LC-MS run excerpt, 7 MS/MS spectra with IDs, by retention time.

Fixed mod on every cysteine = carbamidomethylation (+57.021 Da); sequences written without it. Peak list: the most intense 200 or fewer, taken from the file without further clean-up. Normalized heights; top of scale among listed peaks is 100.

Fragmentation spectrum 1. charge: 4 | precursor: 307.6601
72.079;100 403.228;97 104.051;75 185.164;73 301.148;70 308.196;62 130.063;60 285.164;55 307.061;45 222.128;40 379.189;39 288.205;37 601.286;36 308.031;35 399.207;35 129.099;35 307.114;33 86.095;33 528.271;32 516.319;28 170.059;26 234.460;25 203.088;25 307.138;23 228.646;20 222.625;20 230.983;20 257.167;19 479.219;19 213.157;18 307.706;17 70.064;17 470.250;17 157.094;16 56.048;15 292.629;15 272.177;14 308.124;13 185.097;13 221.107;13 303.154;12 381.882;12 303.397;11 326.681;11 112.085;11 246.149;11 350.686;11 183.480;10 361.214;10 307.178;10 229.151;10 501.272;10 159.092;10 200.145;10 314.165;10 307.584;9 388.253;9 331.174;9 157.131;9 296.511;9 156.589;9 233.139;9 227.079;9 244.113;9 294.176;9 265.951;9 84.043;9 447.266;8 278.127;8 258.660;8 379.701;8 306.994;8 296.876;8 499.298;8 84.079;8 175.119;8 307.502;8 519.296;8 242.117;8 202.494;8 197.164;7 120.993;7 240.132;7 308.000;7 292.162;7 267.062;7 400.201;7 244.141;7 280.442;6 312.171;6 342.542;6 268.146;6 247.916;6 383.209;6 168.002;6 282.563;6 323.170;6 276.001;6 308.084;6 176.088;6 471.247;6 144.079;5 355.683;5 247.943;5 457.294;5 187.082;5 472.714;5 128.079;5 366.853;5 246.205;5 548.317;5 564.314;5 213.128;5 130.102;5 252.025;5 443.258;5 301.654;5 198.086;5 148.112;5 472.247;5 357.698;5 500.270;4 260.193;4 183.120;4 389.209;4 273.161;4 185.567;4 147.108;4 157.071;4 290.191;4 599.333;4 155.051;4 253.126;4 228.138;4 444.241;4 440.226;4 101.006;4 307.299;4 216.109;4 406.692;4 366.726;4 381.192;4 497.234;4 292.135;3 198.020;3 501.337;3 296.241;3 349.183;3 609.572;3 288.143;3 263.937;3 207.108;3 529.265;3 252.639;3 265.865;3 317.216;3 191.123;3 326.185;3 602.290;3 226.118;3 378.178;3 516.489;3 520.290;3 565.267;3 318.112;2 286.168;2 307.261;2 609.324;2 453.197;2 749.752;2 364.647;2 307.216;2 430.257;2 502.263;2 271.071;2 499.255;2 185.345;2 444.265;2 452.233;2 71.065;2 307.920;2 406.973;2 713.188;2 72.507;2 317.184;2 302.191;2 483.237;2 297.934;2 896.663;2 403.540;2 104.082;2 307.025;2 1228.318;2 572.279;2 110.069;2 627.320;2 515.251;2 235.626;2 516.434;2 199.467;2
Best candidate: RAGWGVMASHR
Match confidence: 0.99
Interpreted peaks:
- immonium V, 72.079
- immonium M, 104.051
- immonium H, 110.069
- immonium W, 159.092
- y(1), 175.119
- y(4)^2, 235.626
- y(7)^3, 253.126
- a(3), 257.167
- b(3)-17, 268.146
- b(3), 285.164
- b(3) M+1, 286.168
- y(5)-17^2, 292.629
- y(5)^2, 301.148
- parent-18^4, 303.154
- parent-17^4, 303.397
- y(6)^2, 350.686
- y(7)^2, 379.189
- y(3), 399.207
- internal-GWGV, 400.201
- b(8)-17^2, 406.692
- y(4)-18, 452.233
- y(4), 470.250
- b(4), 471.247
- a(5), 500.270
- b(5), 528.271
- y(5), 601.286
- y(5) M+1, 602.290
- b(6)-18, 609.324

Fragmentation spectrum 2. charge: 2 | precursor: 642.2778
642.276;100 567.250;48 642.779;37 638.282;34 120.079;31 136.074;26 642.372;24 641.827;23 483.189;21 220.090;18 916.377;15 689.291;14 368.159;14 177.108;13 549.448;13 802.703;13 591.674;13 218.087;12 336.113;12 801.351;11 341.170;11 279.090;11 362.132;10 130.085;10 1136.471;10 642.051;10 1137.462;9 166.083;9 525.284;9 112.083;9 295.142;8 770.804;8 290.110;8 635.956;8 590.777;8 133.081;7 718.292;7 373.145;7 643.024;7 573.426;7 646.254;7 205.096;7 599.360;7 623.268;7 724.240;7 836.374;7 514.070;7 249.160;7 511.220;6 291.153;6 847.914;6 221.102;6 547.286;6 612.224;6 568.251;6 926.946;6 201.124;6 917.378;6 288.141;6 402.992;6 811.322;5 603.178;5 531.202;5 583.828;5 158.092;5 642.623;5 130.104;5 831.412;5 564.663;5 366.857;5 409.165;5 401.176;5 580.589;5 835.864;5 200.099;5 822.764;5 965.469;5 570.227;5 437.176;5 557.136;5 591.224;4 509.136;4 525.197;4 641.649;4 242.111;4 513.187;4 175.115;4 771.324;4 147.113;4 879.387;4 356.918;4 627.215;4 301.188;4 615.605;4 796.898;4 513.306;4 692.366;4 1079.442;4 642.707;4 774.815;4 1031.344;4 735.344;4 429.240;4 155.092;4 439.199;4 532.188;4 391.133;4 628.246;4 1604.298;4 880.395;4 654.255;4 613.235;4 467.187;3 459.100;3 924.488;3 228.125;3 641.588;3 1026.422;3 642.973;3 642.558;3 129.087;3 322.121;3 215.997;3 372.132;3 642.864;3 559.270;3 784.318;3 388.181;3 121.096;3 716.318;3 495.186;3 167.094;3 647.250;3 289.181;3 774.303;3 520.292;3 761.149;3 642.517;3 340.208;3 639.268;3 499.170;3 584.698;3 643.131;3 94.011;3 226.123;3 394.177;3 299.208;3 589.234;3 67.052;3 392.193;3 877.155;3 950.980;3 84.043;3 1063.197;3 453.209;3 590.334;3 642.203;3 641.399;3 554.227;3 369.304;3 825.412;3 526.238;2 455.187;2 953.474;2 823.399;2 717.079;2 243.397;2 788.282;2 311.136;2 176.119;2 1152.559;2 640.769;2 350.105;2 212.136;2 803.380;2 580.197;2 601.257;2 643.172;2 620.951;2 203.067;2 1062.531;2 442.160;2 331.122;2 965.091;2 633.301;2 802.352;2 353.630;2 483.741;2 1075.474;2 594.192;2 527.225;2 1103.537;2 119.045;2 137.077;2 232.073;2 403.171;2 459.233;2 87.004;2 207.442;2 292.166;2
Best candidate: FGYDYAGGYDR
Match confidence: 0.90
Interpreted peaks:
- immonium F, 120.079
- immonium Y, 136.074
- immonium Y M+1, 137.077
- y(1)-17, 158.092
- b(2), 205.096
- y(6)-17^2, 311.136
- b(3), 368.159
- y(7)^2, 401.176
- internal-YDY, 442.160
- y(3), 453.209
- b(4), 483.189
- y(5), 567.250
- y(5) M+1, 568.251
- b(5)-18, 628.246
- y(6), 638.282
- b(5), 646.254
- b(7), 774.303
- y(7)-17, 784.318
- y(7), 801.351
- y(7) M+1, 802.352
- y(8), 916.377
- y(8) M+1, 917.378
- y(9), 1079.442
- y(10), 1136.471

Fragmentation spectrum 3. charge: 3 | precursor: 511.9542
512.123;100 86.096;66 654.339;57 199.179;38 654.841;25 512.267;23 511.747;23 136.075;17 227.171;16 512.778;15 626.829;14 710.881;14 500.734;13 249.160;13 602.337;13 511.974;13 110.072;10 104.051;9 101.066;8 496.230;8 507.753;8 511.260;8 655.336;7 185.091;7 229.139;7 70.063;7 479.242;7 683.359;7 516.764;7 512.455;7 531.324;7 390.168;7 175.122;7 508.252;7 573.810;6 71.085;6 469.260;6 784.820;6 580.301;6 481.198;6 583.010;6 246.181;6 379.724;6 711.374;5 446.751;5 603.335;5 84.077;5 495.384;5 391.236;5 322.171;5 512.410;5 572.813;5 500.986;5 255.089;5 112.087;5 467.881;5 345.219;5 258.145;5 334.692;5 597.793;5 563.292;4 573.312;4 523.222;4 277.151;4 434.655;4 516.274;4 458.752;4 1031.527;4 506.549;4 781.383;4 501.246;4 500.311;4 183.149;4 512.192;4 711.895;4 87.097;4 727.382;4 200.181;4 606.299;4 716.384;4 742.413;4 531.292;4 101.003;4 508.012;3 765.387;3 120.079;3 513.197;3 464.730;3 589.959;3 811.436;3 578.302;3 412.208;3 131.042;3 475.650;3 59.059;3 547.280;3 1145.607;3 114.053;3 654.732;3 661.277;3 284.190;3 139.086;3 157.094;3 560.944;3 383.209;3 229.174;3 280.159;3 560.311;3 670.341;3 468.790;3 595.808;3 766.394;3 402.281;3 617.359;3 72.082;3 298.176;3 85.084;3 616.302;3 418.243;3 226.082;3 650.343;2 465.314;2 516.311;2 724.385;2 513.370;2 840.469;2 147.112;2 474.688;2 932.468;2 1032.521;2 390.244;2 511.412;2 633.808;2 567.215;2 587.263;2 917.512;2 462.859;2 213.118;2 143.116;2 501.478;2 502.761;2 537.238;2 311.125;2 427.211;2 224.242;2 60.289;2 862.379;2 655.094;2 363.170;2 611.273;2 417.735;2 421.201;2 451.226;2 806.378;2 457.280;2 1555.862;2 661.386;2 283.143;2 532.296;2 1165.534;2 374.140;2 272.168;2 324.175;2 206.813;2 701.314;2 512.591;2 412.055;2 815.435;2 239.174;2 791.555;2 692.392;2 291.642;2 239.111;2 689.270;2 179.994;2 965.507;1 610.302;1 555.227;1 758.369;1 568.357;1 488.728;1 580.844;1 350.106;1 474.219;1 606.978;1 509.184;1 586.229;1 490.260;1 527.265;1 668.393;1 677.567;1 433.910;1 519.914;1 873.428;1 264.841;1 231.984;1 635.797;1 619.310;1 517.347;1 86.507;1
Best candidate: LLYLDTFHEVKR
Match confidence: 0.99
Interpreted peaks:
- immonium V, 72.082
- immonium L/I, 86.096
- immonium H, 110.072
- immonium R-17, 112.087
- immonium F, 120.079
- immonium Y, 136.075
- y(1), 175.122
- a(2), 199.179
- a(2) M+1, 200.181
- y(5)^2, 334.692
- y(3), 402.281
- y(7)^2, 458.752
- y(8)-17^2, 507.753
- y(8)-17^2 M+1, 508.252
- y(4), 531.324
- y(9)^2, 572.813
- y(9)^2 M+1, 573.312
- y(10)^2, 654.339
- y(10)^2 M+1, 654.841
- y(10)^2 M+2, 655.336
- y(11)^2, 710.881
- y(8), 1031.527
- y(8) M+1, 1032.521

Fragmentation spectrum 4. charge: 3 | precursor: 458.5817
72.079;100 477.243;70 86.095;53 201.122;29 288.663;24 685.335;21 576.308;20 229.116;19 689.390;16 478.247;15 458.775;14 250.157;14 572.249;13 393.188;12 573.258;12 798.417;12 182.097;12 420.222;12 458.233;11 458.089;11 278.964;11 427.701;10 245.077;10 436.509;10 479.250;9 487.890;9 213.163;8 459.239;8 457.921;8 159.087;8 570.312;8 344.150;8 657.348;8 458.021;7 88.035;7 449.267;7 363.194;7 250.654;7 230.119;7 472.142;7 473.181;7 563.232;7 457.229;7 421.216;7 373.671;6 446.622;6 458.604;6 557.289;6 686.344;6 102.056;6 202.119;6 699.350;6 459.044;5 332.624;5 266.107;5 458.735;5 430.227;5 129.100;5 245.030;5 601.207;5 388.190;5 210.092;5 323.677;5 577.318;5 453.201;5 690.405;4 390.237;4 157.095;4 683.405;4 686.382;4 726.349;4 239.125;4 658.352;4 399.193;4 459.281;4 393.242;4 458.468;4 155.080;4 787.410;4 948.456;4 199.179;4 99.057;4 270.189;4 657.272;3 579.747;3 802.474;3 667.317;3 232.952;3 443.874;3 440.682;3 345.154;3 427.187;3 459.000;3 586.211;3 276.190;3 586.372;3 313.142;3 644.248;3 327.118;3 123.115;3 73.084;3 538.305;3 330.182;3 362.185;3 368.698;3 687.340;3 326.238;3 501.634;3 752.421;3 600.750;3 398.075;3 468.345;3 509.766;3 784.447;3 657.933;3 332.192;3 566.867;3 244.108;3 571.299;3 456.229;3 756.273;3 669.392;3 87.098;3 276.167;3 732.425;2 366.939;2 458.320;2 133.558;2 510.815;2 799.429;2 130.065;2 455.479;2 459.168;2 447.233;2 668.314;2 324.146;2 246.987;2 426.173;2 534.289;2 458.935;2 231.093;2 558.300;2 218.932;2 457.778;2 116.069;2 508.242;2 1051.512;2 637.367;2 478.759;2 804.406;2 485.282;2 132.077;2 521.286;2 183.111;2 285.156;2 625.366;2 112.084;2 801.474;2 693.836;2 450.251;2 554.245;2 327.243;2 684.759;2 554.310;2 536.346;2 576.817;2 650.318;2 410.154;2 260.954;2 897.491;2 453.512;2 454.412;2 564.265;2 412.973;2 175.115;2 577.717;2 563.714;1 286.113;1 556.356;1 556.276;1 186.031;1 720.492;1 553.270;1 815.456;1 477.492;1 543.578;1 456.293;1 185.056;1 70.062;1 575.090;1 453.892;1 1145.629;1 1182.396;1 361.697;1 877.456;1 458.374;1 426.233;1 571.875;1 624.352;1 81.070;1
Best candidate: DLDEVILVGGSTR
Match confidence: 0.99
Interpreted peaks:
- immonium V, 72.079
- immonium V M+1, 73.084
- immonium L/I, 86.095
- immonium L/I M+1, 87.098
- immonium E, 102.056
- internal-VG-28, 129.100
- internal-VG, 157.095
- y(1), 175.115
- a(2), 201.122
- b(2), 229.116
- b(2) M+1, 230.119
- y(5)^2, 239.125
- internal-DE, 245.077
- y(2), 276.167
- y(6)^2, 288.663
- b(3), 344.150
- b(3) M+1, 345.154
- y(3), 363.194
- y(4), 420.222
- internal-LDEV, 457.229
- b(4), 473.181
- y(5), 477.243
- y(5) M+1, 478.247
- y(5) M+2, 479.250
- b(5)-18, 554.245
- y(6)-18, 558.300
- b(5), 572.249
- y(6), 576.308
- b(6)-18, 667.317
- b(6)-18 M+1, 668.314
- b(6), 685.335
- b(6) M+1, 686.344
- y(7), 689.390
- b(7), 798.417
- y(8), 802.474
- b(8), 897.491
- y(11), 1145.629

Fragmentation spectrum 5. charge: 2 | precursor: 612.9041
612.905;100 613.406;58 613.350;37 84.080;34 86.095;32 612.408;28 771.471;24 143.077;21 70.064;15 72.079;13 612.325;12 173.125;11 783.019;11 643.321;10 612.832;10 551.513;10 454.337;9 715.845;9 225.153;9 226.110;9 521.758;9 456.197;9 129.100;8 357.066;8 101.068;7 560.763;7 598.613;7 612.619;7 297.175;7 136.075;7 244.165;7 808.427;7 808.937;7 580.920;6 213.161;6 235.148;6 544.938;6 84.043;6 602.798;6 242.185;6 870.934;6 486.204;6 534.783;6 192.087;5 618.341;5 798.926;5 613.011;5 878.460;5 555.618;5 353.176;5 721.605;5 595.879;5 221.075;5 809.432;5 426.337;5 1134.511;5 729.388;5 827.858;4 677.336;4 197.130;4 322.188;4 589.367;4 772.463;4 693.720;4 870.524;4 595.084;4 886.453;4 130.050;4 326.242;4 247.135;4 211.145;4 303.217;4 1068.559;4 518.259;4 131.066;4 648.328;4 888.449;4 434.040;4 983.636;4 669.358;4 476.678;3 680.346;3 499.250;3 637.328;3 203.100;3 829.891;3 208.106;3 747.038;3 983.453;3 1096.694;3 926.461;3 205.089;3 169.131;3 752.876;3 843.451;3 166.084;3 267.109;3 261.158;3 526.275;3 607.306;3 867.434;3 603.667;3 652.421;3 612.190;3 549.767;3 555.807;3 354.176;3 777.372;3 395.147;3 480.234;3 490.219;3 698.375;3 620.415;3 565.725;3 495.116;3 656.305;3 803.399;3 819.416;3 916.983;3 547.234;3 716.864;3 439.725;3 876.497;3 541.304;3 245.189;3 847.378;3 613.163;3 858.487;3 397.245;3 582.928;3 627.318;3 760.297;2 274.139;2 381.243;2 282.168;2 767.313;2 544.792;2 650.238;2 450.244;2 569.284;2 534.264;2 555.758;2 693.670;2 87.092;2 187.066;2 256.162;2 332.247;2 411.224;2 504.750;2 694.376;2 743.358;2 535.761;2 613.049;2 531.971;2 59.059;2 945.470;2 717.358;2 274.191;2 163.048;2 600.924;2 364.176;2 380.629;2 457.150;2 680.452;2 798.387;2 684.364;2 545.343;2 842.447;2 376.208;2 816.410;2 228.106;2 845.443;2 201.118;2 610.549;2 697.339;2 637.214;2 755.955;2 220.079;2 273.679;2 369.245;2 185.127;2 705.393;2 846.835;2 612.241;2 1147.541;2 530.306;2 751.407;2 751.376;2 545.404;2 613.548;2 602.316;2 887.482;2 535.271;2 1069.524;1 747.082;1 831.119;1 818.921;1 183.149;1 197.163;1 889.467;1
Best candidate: KLLVPLVSSLR
Match confidence: 0.90
Interpreted peaks:
- immonium P, 70.064
- immonium V, 72.079
- immonium K-17, 84.080
- immonium L/I, 86.095
- b(2), 242.185
- b(4), 454.337
- parent^2, 612.905
- y(7), 771.471
- y(8), 870.524
- y(9), 983.636
- y(10), 1096.694

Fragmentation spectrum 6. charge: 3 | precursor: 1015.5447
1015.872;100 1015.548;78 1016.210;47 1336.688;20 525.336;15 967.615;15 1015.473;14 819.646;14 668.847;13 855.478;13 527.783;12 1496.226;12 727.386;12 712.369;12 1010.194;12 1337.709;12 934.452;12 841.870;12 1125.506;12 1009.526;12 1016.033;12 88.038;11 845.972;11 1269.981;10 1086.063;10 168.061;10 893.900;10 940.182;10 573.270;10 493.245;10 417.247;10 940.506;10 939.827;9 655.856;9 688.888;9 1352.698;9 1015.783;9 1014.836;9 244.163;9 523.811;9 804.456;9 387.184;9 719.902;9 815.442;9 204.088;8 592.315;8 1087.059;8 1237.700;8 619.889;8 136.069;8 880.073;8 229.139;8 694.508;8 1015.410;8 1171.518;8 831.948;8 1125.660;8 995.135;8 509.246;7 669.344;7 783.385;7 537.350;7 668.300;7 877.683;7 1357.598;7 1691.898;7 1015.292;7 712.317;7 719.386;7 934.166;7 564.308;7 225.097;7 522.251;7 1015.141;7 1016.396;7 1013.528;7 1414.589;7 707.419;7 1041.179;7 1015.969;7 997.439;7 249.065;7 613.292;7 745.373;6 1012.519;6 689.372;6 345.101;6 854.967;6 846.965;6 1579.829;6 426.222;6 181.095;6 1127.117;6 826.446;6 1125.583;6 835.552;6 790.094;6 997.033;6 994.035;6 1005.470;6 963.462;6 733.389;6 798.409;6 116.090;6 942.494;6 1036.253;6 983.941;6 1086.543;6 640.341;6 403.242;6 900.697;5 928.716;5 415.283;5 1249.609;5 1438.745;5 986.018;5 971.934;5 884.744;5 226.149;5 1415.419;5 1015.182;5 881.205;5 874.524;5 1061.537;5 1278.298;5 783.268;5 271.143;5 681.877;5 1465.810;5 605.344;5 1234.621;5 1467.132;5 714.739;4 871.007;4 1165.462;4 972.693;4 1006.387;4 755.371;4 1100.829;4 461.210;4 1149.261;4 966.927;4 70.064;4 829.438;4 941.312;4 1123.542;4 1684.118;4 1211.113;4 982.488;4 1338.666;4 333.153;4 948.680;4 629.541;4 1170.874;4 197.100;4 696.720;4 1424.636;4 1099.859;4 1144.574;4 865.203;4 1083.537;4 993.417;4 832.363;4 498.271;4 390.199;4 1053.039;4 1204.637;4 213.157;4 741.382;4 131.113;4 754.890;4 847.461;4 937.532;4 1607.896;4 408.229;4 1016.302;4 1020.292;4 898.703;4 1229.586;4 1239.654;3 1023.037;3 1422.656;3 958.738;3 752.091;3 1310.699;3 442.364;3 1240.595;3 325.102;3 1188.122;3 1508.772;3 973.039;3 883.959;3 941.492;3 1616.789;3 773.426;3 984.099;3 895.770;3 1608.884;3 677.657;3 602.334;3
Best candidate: LNPLVSHLSLYDIAATPGVAADVSHINTR
Match confidence: 0.90
Interpreted peaks:
- immonium P, 70.064
- b(5), 537.350
- y(5), 640.341
- y(13)^2, 668.847
- y(13)^2 M+1, 669.344
- y(14)^2, 719.386
- y(6), 727.386
- y(15)^2, 754.890
- b(15)^2, 804.456
- y(7), 826.446
- b(16)-18^2, 845.972
- y(17)^2, 846.965
- y(17)^2 M+1, 847.461
- b(16)^2, 854.967
- b(8), 874.524
- y(8), 941.492
- b(19)-17^2, 973.039
- y(19)^2, 986.018
- parent-18^3, 1009.526
- y(9), 1012.519
- y(9) M+1, 1013.528
- parent^3, 1015.548
- y(10), 1083.537
- y(21)^2, 1086.063
- y(23)^2, 1211.113
- b(11), 1237.700
- y(12), 1239.654
- y(13), 1336.688
- b(12), 1352.698
- b(13), 1465.810
- y(15), 1508.772
- y(16), 1579.829
- b(15), 1607.896
- b(16)-17, 1691.898

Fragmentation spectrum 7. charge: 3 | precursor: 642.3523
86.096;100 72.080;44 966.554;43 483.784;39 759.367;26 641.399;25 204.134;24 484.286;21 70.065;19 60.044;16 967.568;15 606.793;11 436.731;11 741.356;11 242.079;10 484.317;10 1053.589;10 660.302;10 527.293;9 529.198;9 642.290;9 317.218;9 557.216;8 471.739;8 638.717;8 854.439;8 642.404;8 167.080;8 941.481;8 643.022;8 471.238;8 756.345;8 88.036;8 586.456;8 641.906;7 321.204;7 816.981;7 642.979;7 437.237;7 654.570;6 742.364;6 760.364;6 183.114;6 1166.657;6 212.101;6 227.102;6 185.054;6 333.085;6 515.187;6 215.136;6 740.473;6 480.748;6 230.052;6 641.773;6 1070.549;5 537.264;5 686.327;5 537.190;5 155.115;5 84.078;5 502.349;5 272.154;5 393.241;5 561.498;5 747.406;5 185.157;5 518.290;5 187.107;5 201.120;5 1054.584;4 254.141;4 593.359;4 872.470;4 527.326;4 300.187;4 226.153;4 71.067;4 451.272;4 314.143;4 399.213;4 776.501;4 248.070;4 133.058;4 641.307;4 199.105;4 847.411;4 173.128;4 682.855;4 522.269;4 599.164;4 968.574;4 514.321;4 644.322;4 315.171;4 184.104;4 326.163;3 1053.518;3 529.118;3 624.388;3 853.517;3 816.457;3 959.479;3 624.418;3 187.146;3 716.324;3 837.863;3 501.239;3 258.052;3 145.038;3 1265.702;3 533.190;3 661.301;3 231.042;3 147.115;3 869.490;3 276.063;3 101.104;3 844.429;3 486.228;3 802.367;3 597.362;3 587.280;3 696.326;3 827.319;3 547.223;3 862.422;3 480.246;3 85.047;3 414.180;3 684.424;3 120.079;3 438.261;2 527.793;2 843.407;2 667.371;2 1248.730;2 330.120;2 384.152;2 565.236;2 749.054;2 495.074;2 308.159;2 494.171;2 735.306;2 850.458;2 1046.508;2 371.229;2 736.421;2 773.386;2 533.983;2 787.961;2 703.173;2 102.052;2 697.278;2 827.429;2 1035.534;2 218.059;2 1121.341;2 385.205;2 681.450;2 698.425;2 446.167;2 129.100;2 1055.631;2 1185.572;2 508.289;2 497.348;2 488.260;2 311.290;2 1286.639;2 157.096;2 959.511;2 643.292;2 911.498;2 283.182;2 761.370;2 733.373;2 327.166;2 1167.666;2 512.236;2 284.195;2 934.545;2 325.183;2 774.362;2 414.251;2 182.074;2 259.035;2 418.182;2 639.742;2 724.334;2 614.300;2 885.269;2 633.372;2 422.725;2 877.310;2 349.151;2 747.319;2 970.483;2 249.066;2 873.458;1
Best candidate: DCGLTIVLSPEVPNLIGK
Match confidence: 0.99
Interpreted peaks:
- immonium S, 60.044
- immonium P, 70.065
- immonium P M+1, 71.067
- immonium V, 72.080
- immonium L/I, 86.096
- y(1), 147.115
- y(2)-17, 187.107
- y(2), 204.134
- internal-PN, 212.101
- internal-LT, 215.136
- internal-CG, 218.059
- internal-PE, 227.102
- a(2), 248.070
- b(2)-18, 258.052
- b(2), 276.063
- internal-LIG, 284.195
- y(3)-17, 300.187
- y(3), 317.218
- y(6)^2, 321.204
- b(3), 333.085
- b(4), 446.167
- y(9)^2, 483.784
- y(9)^2 M+1, 484.286
- y(10)-18^2, 518.290
- y(10)^2, 527.293
- y(5)-17, 527.326
- y(10)^2 M+1, 527.793
- b(5)-18, 529.198
- internal-PEVPN, 537.264
- b(5), 547.223
- y(12)^2, 633.372
- b(6), 660.302
- b(6) M+1, 661.301
- y(7), 740.473
- b(7)-18, 741.356
- b(7)-18 M+1, 742.364
- b(7), 759.367
- b(7) M+1, 760.364
- b(7) M+2, 761.370
- y(16)-17^2, 816.981
- b(8)-18, 854.439
- y(8), 869.490
- b(8), 872.470
- b(9)-18, 941.481
- b(9), 959.479
- y(9), 966.554
- y(10), 1053.589
- y(10) M+1, 1054.584
- y(11), 1166.657
- y(11) M+1, 1167.666
- b(11), 1185.572
- y(12)-17, 1248.730

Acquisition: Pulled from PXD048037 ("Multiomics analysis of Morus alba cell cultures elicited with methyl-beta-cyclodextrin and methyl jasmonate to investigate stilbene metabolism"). Biological source: Morus alba. The sample: material: suspension culture cells; extract: total protein, phenol extraction, tryptic digest. The digestion used trypsin. Run on 6550 iFunnel Q-TOF LC/MS, fragmented with CID.